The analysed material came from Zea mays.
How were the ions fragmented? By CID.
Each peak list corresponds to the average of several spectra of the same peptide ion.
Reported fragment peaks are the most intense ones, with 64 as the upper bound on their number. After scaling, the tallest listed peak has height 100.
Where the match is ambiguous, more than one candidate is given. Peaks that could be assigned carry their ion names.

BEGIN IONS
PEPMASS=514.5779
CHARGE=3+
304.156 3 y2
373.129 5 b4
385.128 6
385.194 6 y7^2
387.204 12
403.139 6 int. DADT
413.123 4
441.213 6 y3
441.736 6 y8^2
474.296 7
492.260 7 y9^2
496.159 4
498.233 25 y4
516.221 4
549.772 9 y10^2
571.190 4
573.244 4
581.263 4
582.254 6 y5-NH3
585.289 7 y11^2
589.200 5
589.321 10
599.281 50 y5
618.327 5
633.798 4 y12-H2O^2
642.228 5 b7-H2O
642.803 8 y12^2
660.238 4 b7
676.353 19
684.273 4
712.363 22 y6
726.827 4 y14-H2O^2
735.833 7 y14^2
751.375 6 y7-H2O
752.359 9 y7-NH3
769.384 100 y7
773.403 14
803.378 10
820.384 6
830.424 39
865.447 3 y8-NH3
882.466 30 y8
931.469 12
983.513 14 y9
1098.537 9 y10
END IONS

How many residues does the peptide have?
The peptide is 15 residues long.

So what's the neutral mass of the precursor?
(m/z − 1.00728) × 3 = 1540.712 Da.

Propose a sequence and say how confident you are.
1) AGEDADTLGLTGHER (very high)

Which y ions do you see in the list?
y2, y3, y4, y5, y6, y7, y8, y9, y10, y11, y12 and y14.

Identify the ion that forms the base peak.
Identity of m/z 769.384: y7 - the last 7 residues (GLTGHER), charge 1+.

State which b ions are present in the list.
b4 and b7.